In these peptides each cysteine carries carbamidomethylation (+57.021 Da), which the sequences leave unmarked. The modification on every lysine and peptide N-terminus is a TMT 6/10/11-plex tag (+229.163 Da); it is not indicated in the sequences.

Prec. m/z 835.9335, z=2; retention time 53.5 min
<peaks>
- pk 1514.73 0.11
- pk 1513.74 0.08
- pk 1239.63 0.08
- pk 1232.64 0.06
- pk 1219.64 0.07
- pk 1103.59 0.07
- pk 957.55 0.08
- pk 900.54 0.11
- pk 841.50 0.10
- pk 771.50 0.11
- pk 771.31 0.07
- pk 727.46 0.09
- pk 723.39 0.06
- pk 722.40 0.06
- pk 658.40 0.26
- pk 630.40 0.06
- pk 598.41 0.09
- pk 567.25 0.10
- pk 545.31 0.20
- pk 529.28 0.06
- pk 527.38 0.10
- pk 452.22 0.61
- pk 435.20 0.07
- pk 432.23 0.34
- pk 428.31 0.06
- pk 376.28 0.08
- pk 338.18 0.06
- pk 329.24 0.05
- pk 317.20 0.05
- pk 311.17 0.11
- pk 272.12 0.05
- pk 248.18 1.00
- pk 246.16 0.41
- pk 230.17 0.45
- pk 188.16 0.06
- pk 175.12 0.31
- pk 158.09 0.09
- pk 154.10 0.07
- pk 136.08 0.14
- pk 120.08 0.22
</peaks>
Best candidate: SDLLLEGFN(deam)NYR (prob. 99%)
Mods: deamidation on N9
Formula: C72[13C]4H116N17[15N]O24
Calculated mass: 1669.8514 Da
Share of listed intensity explained: 51%
Bonds covered: 9 of 11
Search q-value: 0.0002
Measured neutral mass: 1669.852 Da
Order not shown by the fragments: L5-G7
Fragment annotation:
m/z 175.12: y1
m/z 338.18: y2
m/z 452.22: y3
m/z 567.25: y4
m/z 1239.63: y10
m/z 317.20: b1
m/z 432.23: b2
m/z 545.31: b3
m/z 658.40: b4
m/z 957.55: b7
m/z 1219.64: b9
m/z 158.09: y1-17
m/z 435.20: y3-17
m/z 630.40: a4
m/z 120.08: imm(F)
m/z 136.08: imm(Y)
m/z 230.17: whole tag

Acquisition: Organism: Homo sapiens. Sample details: strain: SaOS-2; material: osteosarcoma cells; tmt mix: MST4 overexpression and empty vector control, three replicates each. The enzyme used for digestion was trypsin. Setup: Orbitrap Fusion, HCD.